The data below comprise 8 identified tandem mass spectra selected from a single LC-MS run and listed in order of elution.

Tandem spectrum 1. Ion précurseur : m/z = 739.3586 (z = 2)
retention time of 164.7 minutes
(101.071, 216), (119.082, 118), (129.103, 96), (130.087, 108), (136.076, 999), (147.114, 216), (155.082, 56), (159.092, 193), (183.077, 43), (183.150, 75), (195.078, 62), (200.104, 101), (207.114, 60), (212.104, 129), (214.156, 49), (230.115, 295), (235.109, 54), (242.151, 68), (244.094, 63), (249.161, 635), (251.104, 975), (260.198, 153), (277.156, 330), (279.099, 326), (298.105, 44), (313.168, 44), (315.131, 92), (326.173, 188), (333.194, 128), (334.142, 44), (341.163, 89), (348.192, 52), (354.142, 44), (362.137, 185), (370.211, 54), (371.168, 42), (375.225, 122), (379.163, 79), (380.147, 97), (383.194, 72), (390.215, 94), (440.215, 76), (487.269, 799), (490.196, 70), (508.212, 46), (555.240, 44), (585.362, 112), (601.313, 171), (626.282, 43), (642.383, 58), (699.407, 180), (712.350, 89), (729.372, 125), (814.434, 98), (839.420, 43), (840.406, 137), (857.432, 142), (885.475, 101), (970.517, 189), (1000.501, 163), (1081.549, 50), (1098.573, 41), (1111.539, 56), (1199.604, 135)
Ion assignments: 147.114 (y1); 333.194 (y2); 390.215 (y3); 487.269 (y4); 601.313 (y5); 729.372 (y6); 857.432 (y7); 970.517 (y8); 1098.573 (y9); 279.099 (b2); 380.147 (b3); 129.103 (y1-H2O); 130.087 (y1-NH3); 712.350 (y6-NH3); 840.406 (y7-NH3); 1081.549 (y9-NH3); 362.137 (b3-H2O); 490.196 (b4-H2O); 251.104 (a2); 155.082 (int PG); 212.104 (int NP); 214.156 (int QL-CO); 230.115 (int TQ); 242.151 (int QL); 341.163 (int PGW); 370.211 (int QLQ); 371.168 (int QQN); 101.071 (immonium Q); 136.076 (immonium Y); 159.092 (immonium W)
Proposed peptides:
* DYTQLQQNPGWK [0.99]
PTMs: none; Formula: C66H96N18O21

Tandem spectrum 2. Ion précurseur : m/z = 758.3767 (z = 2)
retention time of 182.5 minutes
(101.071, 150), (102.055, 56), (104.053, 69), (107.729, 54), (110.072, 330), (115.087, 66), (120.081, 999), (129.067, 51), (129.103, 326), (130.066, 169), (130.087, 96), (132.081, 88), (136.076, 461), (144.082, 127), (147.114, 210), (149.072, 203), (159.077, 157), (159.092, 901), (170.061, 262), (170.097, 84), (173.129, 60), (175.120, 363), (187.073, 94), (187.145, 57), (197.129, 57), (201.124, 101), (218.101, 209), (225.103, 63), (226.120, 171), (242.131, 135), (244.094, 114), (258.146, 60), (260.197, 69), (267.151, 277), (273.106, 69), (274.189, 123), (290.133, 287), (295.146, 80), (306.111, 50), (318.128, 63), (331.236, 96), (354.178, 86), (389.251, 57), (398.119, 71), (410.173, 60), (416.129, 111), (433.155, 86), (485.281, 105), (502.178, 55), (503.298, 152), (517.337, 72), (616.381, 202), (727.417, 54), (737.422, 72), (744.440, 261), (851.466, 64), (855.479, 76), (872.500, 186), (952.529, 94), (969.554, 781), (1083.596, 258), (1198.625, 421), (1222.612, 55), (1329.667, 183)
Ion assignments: 175.120 (y1); 389.251 (y3); 503.298 (y4); 616.381 (y5); 744.440 (y6); 872.500 (y7); 969.554 (y8); 485.281 (y8++); 1083.596 (y9); 1198.625 (y10); 1329.667 (y11); 318.128 (b2); 433.155 (b3); 727.417 (y6-NH3); 855.479 (y7-NH3); 952.529 (y8-NH3); 290.133 (a2); 226.120 (int PQ); 354.178 (int PQQ); 101.071 (immonium Q); 104.053 (immonium M); 159.092 (immonium W)
Proposed peptides:
* WMDNPQQLNTLR [0.99]
PTMs: none; Formula: C65H102N20O20S

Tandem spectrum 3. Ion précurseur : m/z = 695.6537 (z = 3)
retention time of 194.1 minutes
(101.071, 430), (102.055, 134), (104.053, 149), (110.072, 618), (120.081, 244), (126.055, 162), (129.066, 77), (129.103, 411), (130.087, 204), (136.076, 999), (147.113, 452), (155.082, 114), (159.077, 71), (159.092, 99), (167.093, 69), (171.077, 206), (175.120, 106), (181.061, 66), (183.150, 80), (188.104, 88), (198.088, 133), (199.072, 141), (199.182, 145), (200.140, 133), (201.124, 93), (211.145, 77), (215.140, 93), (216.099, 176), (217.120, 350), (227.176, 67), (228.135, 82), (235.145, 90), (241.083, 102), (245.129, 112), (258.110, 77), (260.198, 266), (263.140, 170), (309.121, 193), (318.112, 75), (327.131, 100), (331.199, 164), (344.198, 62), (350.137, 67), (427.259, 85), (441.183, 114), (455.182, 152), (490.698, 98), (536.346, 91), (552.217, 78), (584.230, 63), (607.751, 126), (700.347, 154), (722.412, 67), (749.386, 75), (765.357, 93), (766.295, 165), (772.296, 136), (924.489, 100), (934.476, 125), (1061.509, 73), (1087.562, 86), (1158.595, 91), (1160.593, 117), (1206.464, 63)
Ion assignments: 147.113 (y1); 260.198 (y2); 536.346 (y4); 722.412 (y6); 924.489 (y8); 1087.562 (y9); 1158.595 (y10); 216.099 (b2); 129.103 (y1-H2O); 130.087 (y1-NH3); 198.088 (b2-H2O); 199.072 (b2-NH3); 327.131 (b3-NH3); 584.230 (b5-H2O); 772.296 (b7-H2O); 490.698 (b9-H2O++); 607.751 (b11-H2O++); 101.071 (a1); 188.104 (a2); 199.182 (int II-CO); 227.176 (int II); 258.110 (int QE); 318.112 (int EMG); 350.137 (int ADY); 102.055 (immonium E); 104.053 (immonium M); 110.072 (immonium H); 136.076 (immonium Y)
Proposed peptides:
* QSQEEMGHAYAMADYIIK [0.90]
PTMs: none; Formula: C90H137N23O30S2

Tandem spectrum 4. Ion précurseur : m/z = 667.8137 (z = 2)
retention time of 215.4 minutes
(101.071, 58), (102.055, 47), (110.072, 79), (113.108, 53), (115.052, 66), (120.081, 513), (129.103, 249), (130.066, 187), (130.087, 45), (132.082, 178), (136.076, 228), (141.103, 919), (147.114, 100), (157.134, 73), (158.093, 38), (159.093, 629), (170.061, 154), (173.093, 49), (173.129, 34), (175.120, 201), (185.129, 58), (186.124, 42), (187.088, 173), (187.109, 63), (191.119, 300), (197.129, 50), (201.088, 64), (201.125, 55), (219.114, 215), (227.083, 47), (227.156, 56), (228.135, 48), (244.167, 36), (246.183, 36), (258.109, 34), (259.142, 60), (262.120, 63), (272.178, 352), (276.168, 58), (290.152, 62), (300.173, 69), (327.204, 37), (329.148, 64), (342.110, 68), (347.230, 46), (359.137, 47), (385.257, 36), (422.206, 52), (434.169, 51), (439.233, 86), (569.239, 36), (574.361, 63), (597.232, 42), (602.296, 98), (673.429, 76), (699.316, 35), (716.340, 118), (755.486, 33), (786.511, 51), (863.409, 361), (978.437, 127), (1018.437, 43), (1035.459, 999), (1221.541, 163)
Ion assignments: 175.120 (y1); 276.168 (y2); 439.233 (y3); 602.296 (y4); 716.340 (y5); 863.409 (y6); 978.437 (y7); 1035.459 (y8); 1221.541 (y9); 300.173 (b2); 158.093 (y1-NH3); 259.142 (y2-NH3); 422.206 (y3-NH3); 699.316 (y5-NH3); 1018.437 (y8-NH3); 272.178 (a2); 262.120 (int FN); 359.137 (int WGD); 434.169 (int GDFN); 120.081 (immonium F); 136.076 (immonium Y); 159.093 (immonium W)
Proposed peptides:
* LWGDFNYYTR [0.99]
PTMs: none; Formula: C64H83N15O17

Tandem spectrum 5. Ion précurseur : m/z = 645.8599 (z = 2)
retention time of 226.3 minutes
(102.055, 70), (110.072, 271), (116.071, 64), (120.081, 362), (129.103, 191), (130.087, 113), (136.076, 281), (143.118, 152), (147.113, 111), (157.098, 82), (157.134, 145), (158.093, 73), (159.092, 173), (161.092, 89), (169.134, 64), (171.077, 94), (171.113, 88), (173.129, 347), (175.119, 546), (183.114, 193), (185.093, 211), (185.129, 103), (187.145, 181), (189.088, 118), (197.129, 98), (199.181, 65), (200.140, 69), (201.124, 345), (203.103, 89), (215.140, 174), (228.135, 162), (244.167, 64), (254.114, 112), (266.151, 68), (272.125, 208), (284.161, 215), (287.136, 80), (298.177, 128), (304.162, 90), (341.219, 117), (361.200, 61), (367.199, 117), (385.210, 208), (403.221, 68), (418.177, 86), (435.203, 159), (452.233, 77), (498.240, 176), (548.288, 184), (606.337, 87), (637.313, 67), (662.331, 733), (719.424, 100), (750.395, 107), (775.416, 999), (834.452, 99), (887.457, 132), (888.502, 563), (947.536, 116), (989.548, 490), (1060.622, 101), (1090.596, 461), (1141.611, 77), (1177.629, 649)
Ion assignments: 175.119 (y1); 304.162 (y2); 435.203 (y3); 548.288 (y4); 662.331 (y5); 775.416 (y6); 888.502 (y7); 989.548 (y8); 1090.596 (y9); 1177.629 (y10); 201.124 (b2); 403.221 (b4); 158.093 (y1-NH3); 287.136 (y2-NH3); 418.177 (y3-NH3); 183.114 (b2-H2O); 284.161 (b3-H2O); 385.210 (b4-H2O); 173.129 (a2); 161.092 (int ST-CO); 171.077 (int ST-H2O); 185.093 (int TT-H2O); 187.145 (int TL-CO); 189.088 (int ST); 197.129 (int TL-H2O); 200.140 (int LN-CO); 203.103 (int TT); 215.140 (int TL); 228.135 (int LN); 341.219 (int LLN); 102.055 (immonium E)
Proposed peptides:
* ISTTLLNLMER [0.99]
PTMs: none; Formula: C55H99N15O18S

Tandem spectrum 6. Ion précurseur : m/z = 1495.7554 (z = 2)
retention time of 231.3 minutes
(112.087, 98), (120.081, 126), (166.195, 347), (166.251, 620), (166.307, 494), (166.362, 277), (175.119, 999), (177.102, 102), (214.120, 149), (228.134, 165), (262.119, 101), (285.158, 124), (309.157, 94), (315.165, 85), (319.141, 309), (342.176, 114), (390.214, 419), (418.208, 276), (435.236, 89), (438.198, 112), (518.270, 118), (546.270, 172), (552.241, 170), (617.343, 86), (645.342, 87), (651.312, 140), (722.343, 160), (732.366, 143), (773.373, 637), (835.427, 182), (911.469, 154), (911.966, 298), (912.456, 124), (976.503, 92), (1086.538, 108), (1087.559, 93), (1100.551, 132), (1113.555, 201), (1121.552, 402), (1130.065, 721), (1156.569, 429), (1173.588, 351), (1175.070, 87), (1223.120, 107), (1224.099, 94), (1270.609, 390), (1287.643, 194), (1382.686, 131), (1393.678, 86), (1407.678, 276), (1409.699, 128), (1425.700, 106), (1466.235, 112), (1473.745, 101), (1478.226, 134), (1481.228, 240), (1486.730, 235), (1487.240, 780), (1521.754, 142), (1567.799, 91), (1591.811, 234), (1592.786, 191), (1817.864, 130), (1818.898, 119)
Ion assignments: 175.119 (y1); 773.373 (y5); 1173.588 (y8); 1287.643 (y9); 911.469 (y14++); 1130.065 (y18++); 1223.120 (y20++); 1393.678 (y24++); 262.119 (b3); 319.141 (b4); 418.208 (b5); 546.270 (b6); 645.342 (b7); 732.366 (b8); 1382.686 (b14); 1817.864 (b18); 912.456 (y6-NH3); 1156.569 (y8-NH3); 1270.609 (y9-NH3); 1407.678 (y10-NH3); 1591.811 (y12-NH3); 1121.552 (y18-NH3++); 1100.551 (b21-H2O++); 177.102 (a2); 390.214 (a5); 518.270 (a6); 617.343 (a7); 1486.730 (parent-H2O++); 1487.240 (parent-NH3++); 214.120 (int NV); 228.134 (int VQ); 285.158 (int GVQ); 309.157 (int PPN); 315.165 (int QVS); 342.176 (int GGVQ); 438.198 (int PPNE); 552.241 (int PPNEN); 651.312 (int PPNENV); 112.087 (immonium R-NH3); 120.081 (immonium F); 911.966 (y14++ isotope)
Proposed peptides:
* GFGGVQVSPPNENVAIHNPFRPWWER [0.99]
PTMs: none; Formula: C138H196N40O36

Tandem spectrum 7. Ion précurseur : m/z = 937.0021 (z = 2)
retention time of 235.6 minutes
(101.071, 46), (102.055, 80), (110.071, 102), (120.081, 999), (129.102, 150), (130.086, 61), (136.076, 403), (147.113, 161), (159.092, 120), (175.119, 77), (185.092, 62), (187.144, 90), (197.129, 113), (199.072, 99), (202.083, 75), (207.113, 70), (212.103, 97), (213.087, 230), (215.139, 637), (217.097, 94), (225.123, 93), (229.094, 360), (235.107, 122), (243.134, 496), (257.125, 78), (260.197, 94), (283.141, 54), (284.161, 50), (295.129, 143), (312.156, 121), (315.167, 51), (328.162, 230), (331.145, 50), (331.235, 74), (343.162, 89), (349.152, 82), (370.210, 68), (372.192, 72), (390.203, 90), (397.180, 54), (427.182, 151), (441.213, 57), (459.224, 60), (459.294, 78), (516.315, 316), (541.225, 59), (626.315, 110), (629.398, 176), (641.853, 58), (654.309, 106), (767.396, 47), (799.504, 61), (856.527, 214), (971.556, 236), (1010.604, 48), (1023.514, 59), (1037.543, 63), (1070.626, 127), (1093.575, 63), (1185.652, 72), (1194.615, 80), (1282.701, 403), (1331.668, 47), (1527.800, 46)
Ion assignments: 147.113 (y1); 260.197 (y2); 331.235 (y3); 459.294 (y5); 516.315 (y6); 629.398 (y7); 799.504 (y9); 856.527 (y10); 971.556 (y11); 1070.626 (y12); 1185.652 (y13); 1282.701 (y14); 641.853 (y14++); 243.134 (b2); 390.203 (b3); 129.102 (y1-H2O); 130.086 (y1-NH3); 225.123 (b2-H2O); 372.192 (b3-H2O); 459.224 (b4-H2O); 102.055 (a1); 215.139 (a2); 185.092 (int PD-CO); 202.083 (int SN); 207.113 (int FS-CO); 212.103 (int NP); 213.087 (int PD); 217.097 (int FS-H2O); 235.107 (int FS); 257.125 (int GGAA); 312.156 (int PDV); 343.162 (int DGGL); 349.152 (int FSN); 427.182 (int PDVD); 541.225 (int PDVDGG); 120.081 (immonium F)
Proposed peptides:
* ELFSNPDVDGGLIGGAALK [0.90]
PTMs: none; Formula: C83H133N21O28

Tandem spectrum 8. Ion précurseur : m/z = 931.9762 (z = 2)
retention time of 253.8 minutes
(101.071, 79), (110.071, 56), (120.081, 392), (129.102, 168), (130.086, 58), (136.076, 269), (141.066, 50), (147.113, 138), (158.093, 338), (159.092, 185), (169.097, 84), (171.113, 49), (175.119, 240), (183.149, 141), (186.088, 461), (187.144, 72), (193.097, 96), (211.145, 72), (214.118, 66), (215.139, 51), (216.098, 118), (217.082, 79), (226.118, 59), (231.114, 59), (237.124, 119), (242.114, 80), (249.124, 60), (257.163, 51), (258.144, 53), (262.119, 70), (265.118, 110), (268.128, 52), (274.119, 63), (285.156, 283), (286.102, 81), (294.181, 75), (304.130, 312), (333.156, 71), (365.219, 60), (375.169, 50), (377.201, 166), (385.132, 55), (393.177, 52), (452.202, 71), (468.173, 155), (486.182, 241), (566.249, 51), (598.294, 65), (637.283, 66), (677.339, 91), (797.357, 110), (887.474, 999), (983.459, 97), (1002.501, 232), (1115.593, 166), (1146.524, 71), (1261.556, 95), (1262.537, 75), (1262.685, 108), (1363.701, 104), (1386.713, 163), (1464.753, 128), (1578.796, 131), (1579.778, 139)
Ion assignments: 175.119 (y1); 677.339 (y6); 887.474 (y8); 1002.501 (y9); 1115.593 (y10); 1363.701 (y12); 1464.753 (y13); 1578.796 (y14); 186.088 (b2); 285.156 (b3); 268.128 (b3-NH3); 158.093 (a2); 257.163 (a3); 171.113 (int AV); 183.149 (int PI-CO); 211.145 (int PI); 214.118 (int VN); 216.098 (int NT); 231.114 (int TF-H2O); 249.124 (int TF); 120.081 (immonium F); 159.092 (immonium W)
Proposed peptides:
* NAVNTTFLDPISTAWGR [0.99]
PTMs: none; Formula: C83H127N23O26

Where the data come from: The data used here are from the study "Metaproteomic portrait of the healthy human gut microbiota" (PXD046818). Experimental condition: organism: human gut metagenome; material: feces; clinical group: healthy. Proteolysis was carried out with trypsin. Data were collected with HCD fragmentation on orbitrap.